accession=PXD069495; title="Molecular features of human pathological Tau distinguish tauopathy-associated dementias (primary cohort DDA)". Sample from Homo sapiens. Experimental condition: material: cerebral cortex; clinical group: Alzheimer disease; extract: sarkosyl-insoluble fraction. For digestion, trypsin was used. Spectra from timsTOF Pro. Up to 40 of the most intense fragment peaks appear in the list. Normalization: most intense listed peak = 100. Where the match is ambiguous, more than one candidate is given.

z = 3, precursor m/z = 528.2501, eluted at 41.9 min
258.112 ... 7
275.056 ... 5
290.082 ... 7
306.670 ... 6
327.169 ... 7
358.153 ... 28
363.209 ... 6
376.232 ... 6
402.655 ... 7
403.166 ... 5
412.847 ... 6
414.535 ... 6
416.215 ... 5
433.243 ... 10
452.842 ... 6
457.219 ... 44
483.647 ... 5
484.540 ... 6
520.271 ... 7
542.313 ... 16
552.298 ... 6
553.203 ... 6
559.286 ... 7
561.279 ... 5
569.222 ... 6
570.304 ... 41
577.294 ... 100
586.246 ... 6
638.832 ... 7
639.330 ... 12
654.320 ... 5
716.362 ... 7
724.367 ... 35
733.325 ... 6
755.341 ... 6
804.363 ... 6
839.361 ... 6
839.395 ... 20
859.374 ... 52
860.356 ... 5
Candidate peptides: {"GHYVLC[Propionamide]DFGSATNK": "99%"}
Mods: propionamide on C6
Formula: C69H103N19O22S
Matched intensity: 71%
Cleavages seen: 8 of 13
Assignments: 290.082: internal C[Propionamide]D | 358.153: b3 | 403.166: internal LC[Propionamide]D | 416.215: y4-NH3 | 433.243: y4 | 457.219: b4 | 520.271: y5 | 542.313: a5 | 552.298: b5-H2O | 559.286: y6-H2O | 570.304: b5 | 577.294: y6 | 724.367: y7 | 839.395: y8 | 859.374: b7